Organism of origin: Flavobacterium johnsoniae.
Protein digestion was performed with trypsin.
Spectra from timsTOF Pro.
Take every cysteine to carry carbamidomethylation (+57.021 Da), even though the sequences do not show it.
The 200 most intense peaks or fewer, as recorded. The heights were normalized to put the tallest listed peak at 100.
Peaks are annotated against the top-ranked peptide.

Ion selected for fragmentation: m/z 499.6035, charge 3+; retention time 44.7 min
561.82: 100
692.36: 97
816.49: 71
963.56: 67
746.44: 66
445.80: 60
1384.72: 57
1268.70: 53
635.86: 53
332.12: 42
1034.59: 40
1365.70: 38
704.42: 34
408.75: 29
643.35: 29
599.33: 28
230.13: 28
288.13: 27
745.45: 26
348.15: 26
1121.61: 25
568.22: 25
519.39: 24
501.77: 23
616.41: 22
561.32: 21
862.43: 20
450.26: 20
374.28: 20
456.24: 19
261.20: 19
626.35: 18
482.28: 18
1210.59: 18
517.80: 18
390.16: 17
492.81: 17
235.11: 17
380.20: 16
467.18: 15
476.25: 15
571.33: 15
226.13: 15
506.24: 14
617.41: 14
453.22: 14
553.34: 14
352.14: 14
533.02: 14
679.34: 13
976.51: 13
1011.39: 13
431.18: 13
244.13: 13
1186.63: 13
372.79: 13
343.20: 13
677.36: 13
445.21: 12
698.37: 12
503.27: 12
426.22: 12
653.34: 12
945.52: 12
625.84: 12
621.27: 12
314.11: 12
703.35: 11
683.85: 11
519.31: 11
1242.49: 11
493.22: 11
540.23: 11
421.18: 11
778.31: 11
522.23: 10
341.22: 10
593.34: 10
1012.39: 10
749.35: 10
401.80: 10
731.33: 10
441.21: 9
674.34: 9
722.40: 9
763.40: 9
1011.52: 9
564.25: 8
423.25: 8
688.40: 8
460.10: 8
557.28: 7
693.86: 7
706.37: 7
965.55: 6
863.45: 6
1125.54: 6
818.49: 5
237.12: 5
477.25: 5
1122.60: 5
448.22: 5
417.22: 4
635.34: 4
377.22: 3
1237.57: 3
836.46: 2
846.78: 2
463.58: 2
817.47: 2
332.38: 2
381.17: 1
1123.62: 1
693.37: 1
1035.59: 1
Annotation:
mz,ion
348.15,internal-FAE
408.75,y7 2+
445.21,b4-H2O
453.22,internal-FSAF
476.25,internal-FAEK
477.25,internal-FAEK iso1
482.28,y8 2+
517.80,y9 2+
561.32,y10 2+
616.41,y5
617.41,y5 iso1
625.84,y11-H2O 2+
626.35,y11-NH3 2+
683.85,y12-NH3 2+
692.36,y12 2+
745.45,y6
816.49,y7
963.56,y8
1034.59,y9
1121.61,y10
1268.70,y11
1365.70,y12-H2O
Best hit: IDFSAFAEKDLLK, firm
Modifications: none | Molecular formula: C70H109N15O21 | Calculated mass: 1495.7922 Da | Matched intensity: 32% | Bond coverage: 8 of 12 | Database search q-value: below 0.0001 | Source protein: Phosphoribosylformylglycinamidine synthase (purL, A0A1J7BM76) | Location: 850-862 | Protein's organism: Flavobacterium johnsoniae | Precursor neutral mass: 1495.789 Da | Order taken from the database: K9-K13